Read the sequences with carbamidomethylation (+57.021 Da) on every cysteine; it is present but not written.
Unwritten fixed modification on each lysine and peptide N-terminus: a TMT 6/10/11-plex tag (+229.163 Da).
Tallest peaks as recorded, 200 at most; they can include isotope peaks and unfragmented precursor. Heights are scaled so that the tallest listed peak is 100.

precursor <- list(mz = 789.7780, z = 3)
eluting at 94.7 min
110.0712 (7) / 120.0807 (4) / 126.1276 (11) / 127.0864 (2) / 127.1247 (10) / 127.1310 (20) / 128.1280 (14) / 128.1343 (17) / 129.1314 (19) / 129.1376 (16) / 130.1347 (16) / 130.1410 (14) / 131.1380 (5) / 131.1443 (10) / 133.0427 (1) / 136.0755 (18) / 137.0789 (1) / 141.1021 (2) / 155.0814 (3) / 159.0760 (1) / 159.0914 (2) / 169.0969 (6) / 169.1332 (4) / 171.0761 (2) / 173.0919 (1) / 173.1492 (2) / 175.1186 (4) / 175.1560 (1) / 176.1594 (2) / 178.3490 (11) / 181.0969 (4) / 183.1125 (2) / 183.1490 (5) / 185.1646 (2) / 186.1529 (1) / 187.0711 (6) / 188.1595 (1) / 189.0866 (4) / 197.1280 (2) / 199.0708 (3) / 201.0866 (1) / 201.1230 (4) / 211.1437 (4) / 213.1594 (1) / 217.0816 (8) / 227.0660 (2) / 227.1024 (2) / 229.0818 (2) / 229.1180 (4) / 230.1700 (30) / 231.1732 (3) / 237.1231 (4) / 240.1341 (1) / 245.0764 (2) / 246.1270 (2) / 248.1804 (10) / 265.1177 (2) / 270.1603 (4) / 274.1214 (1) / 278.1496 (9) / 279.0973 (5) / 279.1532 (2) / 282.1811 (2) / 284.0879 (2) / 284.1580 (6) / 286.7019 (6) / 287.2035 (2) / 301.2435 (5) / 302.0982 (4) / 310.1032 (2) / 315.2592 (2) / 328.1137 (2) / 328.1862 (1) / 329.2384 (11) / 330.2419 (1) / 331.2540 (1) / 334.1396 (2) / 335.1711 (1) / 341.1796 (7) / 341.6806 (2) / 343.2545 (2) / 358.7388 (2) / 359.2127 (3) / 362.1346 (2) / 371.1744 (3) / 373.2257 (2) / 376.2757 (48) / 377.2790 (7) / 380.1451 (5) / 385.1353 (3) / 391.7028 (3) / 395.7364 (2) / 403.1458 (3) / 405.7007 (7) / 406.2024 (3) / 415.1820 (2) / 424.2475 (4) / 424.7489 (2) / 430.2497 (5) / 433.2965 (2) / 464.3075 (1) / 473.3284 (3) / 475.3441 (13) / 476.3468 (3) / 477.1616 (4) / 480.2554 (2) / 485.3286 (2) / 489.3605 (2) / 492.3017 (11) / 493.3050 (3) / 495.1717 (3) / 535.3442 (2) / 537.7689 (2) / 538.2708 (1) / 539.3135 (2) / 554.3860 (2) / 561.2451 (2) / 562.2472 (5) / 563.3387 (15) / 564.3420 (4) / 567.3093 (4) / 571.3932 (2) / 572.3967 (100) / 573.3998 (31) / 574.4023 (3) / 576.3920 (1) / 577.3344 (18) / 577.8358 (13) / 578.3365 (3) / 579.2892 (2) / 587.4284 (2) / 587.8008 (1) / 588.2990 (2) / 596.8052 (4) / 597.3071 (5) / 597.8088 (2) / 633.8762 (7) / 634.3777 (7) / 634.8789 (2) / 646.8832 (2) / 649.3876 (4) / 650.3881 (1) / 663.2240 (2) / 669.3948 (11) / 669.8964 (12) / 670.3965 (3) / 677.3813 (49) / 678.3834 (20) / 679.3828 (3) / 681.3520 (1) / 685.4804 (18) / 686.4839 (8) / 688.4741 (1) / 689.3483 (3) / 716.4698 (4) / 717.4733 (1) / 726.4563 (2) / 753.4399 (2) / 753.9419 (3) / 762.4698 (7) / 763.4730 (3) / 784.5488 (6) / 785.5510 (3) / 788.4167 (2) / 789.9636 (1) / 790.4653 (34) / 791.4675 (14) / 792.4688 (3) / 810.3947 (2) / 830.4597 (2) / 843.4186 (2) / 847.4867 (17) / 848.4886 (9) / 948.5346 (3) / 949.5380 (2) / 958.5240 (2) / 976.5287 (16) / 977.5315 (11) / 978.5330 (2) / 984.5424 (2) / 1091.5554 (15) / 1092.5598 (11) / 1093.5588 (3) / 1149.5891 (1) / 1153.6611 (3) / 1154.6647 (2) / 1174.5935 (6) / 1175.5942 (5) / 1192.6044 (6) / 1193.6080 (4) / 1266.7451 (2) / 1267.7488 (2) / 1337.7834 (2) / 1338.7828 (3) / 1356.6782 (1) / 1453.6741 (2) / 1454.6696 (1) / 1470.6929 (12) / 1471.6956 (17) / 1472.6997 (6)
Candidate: VYANIGEDTYDIVIPVK
How sure: very high, 99%
PTMs: only the fixed ones
Chemical formula: C104[13C]8H177N21[15N]2O32
Identified fragments: 572.3967 -> y3 | 677.3813 -> b4 | 376.2757 -> y1 | 573.3998 -> y3 13C | 230.1700 -> tag ion | 127.1310 -> reporter ion | 678.3834 -> b4 13C | 129.1314 -> reporter ion | 136.0755 -> imm(Y) | 685.4804 -> y4 | 128.1343 -> reporter ion | 847.4867 -> b6 | 1471.6956 -> b11 13C | 976.5287 -> b7 | 129.1376 -> reporter ion | 130.1347 -> reporter ion | 1091.5554 -> b8 | 563.3387 -> b3 | 128.1280 -> reporter ion | 130.1410 -> reporter ion | 475.3441 -> y2 | 1470.6929 -> b11 | 977.5315 -> b7 13C | 329.2384 -> b1 | 1092.5598 -> b8 13C | 492.3017 -> b2 | 126.1276 -> reporter ion | 131.1443 -> reporter ion | 127.1247 -> reporter ion | 848.4886 -> b6 13C | 217.0816 -> internal DT | 686.4839 -> y4 13C | 377.2790 -> y1 13C | 187.0711 -> internal GE | 784.5488 -> y5 | 1174.5935 -> b9-18 | 1472.6997 -> b11 13C2 | 1192.6044 -> b9 | 286.7019 -> y3^2+ | 380.1451 -> internal DTY | 1175.5942 -> b9-18 13C | 131.1380 -> reporter ion | 183.1490 -> internal IP-28 | 279.0973 -> internal YD | 301.2435 -> a1 | 201.1230 -> internal DI-28 | 211.1437 -> internal IP | 169.1332 -> internal PV-28 | 302.0982 -> internal GED | 649.3876 -> a4 | 564.3420 -> b3 13C | 237.1231 -> internal TY-28 | 189.0866 -> internal DT-28 | 1193.6080 -> b9 13C | 229.1180 -> internal DI | 231.1732 -> tag ion 13C | 495.1717 -> internal DTYD | 948.5346 -> a7 | 403.1458 -> internal GEDT | 199.0708 -> internal DT-18 | 476.3468 -> y2 13C | 574.4023 -> y3 13C2 | 493.3050 -> b2 13C | 1093.5588 -> b8 13C2 | 785.5510 -> y5 13C | 679.3828 -> b4 13C2 | 197.1280 -> internal PV | 362.1346 -> internal DTY-18 | 287.2035 -> y3^2+ 13C | 415.1820 -> internal IGED | 227.0660 -> internal ED-18 | 185.1646 -> internal IV-28 | 830.4597 -> b6-17 | 978.5330 -> b7 13C2 | 265.1177 -> internal TY | 554.3860 -> y3-18 | 535.3442 -> a3 | 284.0879 -> internal GED-18 | 949.5380 -> a7 13C | 245.0764 -> internal ED | 958.5240 -> b7-18 | 1453.6741 -> b11-17 | 159.0760 -> internal GE-28 | 1454.6696 -> b11-17 13C | 213.1594 -> internal IV | 328.1862 -> internal DIV | 330.2419 -> b1 13C | 137.0789 -> imm(Y) 13C | 464.3075 -> a2 | 650.3881 -> a4 13C

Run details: Species listed for the study: Homo sapiens and Mus musculus. The protease here was trypsin. Acquisition: HCD on LTQ Orbitrap.